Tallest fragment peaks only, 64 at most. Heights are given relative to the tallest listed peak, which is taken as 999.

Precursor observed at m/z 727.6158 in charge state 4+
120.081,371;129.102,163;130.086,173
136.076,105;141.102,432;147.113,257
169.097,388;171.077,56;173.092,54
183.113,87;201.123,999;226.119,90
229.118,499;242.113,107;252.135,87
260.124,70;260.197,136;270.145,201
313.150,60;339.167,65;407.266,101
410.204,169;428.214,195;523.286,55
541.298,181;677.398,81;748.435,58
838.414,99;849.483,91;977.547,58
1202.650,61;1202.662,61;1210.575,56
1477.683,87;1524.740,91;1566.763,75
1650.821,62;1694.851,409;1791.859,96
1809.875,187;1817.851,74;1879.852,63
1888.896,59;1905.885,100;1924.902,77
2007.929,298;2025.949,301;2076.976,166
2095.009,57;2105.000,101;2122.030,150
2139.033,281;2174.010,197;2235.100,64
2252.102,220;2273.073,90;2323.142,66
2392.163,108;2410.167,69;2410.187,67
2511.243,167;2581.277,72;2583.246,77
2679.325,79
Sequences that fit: unassigned
Precursor neutral mass: 2906.434 Da

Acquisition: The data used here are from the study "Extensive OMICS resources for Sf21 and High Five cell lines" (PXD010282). Organisms in this study: Spodoptera frugiperda and Trichoplusia ni. Experimental condition: strain: Sf21; material: cells; extract: tryptic peptides, high pH reversed-phase prefractionated; method: MaxQuant Andromeda peak list, HCD FTMS. Cleavage enzyme: trypsin. Fragments with a clear isotope pattern were recalculated as singly charged ions.